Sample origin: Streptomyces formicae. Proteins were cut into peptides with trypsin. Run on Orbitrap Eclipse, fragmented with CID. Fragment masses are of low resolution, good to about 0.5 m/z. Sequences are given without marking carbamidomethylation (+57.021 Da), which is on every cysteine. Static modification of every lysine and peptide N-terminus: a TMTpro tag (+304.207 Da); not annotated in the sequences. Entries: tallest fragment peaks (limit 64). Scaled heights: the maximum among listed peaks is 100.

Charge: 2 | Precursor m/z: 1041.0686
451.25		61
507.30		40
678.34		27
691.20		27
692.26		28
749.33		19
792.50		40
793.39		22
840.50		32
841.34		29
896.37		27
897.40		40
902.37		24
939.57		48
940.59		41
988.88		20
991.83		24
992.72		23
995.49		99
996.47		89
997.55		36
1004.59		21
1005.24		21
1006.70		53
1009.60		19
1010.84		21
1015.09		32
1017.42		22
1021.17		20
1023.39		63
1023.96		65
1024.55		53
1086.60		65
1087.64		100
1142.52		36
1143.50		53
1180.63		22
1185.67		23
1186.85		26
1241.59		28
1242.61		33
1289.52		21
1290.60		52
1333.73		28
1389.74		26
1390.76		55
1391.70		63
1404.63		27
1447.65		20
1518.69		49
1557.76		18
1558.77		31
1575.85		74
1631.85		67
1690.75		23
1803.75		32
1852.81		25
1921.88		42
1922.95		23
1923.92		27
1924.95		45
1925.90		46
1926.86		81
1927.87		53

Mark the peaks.
451.25 [y1 +K]; 678.34 [y3 +NL]; 792.50 [y4 +N]; 939.57 [y5 +F]; 1086.60 [y6 +F]; 1185.67 [y7 +V]; 507.30 [b2 +SD]; 749.33 [b4 +QN]; 896.37 [b5 +F]; 995.49 [b6 +V]; 1142.52 [b7 +F]; 1289.52 [b8 +F]; 1557.76 [y10-NH3]; 793.39 [y4 M+1]

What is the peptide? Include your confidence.
SDQNFVFFNNLK [99%]

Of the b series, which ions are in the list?
b2, b4, b5, b6, b7 and b8.

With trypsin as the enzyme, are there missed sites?
Missed sites: 0.

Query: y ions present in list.
y1, y3, y4, y5, y6 and y7.